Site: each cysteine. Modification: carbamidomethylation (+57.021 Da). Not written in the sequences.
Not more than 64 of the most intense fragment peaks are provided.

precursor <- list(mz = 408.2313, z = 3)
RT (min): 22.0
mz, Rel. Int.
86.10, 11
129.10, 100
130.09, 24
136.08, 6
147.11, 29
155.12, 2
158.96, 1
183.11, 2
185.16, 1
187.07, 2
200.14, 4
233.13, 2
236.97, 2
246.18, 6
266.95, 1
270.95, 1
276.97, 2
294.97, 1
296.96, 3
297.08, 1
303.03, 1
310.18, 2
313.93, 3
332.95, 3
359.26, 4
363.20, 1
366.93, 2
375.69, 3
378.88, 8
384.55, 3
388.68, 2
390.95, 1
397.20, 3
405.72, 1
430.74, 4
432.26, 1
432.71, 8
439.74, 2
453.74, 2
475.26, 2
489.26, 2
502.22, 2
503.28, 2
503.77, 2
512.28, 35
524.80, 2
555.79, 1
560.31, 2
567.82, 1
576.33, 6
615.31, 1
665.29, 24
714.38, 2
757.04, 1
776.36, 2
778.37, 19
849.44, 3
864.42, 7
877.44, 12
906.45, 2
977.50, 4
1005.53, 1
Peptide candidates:
1) AKYTREDIVK (99%)
Mods: none | Elemental formula: C54H91N15O17 | Calculated monoisotopic mass: 1221.6717 Da | Matched intensity: 66% | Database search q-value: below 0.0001 | Source protein: Glutamine synthetase (BATR1942_06540, A0ABM5LWZ5) | Taxon: Bacillus atrophaeus | Neutral mass: 1221.672 Da | Stretches of unproven order: T4-D7
Peak identities:
L/I immonium: 86.10
y1-H2O: 129.10
y1-NH3: 130.09
Y immonium: 136.08
y1: 147.11
b2-NH3: 183.11
b2: 200.14
y2: 246.18
y3: 359.26
b3: 363.20
y9+++: 384.55
y7++: 430.74
b7++: 432.71
int. TRED: 502.22
y8-H2O++: 503.28
y8++: 512.28
y9-NH3++: 567.82
y9++: 576.33
b7: 864.42
b8: 977.50
y8-H2O: 1005.53

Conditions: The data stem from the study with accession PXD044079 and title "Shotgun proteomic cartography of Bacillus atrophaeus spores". Organism(s): Bacillus atrophaeus ATCC 9372. Sample conditions: strain: ATCC 9372; material: spores; extract: SDS-PAGE single band, trypsin digest. Enzymatic digestion was performed using trypsin. Mass spectrometer: Q Exactive HF.